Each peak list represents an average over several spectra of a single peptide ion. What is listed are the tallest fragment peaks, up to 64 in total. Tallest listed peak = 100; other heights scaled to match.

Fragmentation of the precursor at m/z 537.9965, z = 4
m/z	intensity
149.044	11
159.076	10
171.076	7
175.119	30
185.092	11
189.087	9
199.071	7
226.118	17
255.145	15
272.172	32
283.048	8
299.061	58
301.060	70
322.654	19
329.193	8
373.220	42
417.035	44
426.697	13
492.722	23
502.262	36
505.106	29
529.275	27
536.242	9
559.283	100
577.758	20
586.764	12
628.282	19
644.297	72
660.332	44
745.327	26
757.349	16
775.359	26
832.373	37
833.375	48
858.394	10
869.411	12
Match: REKDDPQN(deam)STTTDTGETPR (99%)
Mods: deamidation on N8
Intensity explained: 66%
Protein: Colicin I receptor (cirA, P17315)
Residues: 210-228
Protein's organism: Escherichia coli
Order not fixed by the main ion series: R1-D4, P6-Q7
Fragment ions: 159.08: internal-TG; 171.08: internal-ST-H2O; 175.12: y1; 189.09: internal-ST; 226.12: internal-PQ; 255.15: y2-NH3; 272.17: y2; 322.65: b5 2+; 373.22: y3; 426.70: b7-NH3 2+; 492.72: b8 2+; 502.26: y4; 529.28: b4; 536.24: b9 2+; 559.28: y5; 577.76: b10-H2O 2+; 586.76: b10 2+; 628.28: b11-H2O 2+; 644.30: b5; 660.33: y6; 745.33: b13 2+; 757.35: y7-H2O; 775.36: y7; 858.39: y8-H2O; 869.41: b7

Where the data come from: Organism of origin: Escherichia coli. Fragmentation type: HCD.